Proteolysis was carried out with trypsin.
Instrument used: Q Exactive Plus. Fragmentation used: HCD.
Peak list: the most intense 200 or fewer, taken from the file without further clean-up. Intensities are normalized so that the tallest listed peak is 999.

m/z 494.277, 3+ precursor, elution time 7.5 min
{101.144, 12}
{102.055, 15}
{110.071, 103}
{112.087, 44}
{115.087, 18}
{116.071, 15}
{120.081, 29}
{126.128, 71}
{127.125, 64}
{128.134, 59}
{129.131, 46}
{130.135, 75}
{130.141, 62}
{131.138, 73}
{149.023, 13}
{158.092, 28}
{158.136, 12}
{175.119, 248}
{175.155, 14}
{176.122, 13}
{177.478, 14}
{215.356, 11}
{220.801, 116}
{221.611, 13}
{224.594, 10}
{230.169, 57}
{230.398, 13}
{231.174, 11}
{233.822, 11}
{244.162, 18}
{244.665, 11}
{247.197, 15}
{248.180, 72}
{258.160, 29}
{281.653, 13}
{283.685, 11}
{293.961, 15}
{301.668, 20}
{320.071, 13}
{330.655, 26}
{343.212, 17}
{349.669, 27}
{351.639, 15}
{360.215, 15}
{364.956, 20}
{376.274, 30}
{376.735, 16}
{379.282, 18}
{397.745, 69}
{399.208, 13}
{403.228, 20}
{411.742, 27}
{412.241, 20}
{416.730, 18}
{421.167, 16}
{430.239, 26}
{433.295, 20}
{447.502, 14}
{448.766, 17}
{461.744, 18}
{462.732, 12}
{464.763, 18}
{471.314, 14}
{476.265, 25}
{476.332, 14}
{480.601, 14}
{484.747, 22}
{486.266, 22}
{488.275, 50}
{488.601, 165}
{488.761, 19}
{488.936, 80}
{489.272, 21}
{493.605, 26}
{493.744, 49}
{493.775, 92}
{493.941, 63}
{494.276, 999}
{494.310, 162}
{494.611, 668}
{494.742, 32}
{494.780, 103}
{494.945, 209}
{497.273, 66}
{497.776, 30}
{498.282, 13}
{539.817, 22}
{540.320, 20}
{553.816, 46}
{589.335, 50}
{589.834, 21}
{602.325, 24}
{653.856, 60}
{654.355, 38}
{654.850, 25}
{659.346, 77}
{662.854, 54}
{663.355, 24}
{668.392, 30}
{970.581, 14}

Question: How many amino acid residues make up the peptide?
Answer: 11 residues long.

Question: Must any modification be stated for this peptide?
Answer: Yes - a TMT 6/10/11-plex tag on the N-terminus.

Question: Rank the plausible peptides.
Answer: (+229.16)-REIGHGNLAER - 0.99

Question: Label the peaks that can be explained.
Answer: 175.119 -> y1 +R | 602.325 -> y5 | 301.668 -> y5(2+) | 659.346 -> y6 +G | 258.160 -> b2(2+) +(+229.16)-RE | 343.212 -> b4(2+) +IG | 411.742 -> b5(2+) +H | 497.273 -> b7(2+) +GN | 553.816 -> b8(2+) +L | 589.335 -> b9(2+) +A | 653.856 -> b10(2+) +E | 158.092 -> y1-NH3 | 668.392 -> b4-NH3 | 403.228 -> b5-NH3(2+) | 488.761 -> b7-NH3(2+) | 488.601 -> prec-NH3(3+) | 494.276 -> prec(3+) | 102.055 -> imm E | 110.071 -> imm H | 112.087 -> imm R-NH3 | 230.169 -> intact tag | 126.128 -> reporter | 127.125 -> reporter | 128.134 -> reporter | 129.131 -> reporter | 130.135 -> reporter | 130.141 -> reporter | 131.138 -> reporter | 176.122 -> y1 iso1 | 231.174 -> intact tag iso1 | 412.241 -> b5(2+) iso1 | 488.936 -> prec-NH3(3+) iso1 | 489.272 -> prec-NH3(3+) iso2 | 494.611 -> prec(3+) iso1 | 494.945 -> prec(3+) iso2 | 497.776 -> b7(2+) iso1 | 498.282 -> b7(2+) iso2 | 589.834 -> b9(2+) iso1 | 654.355 -> b10(2+) iso1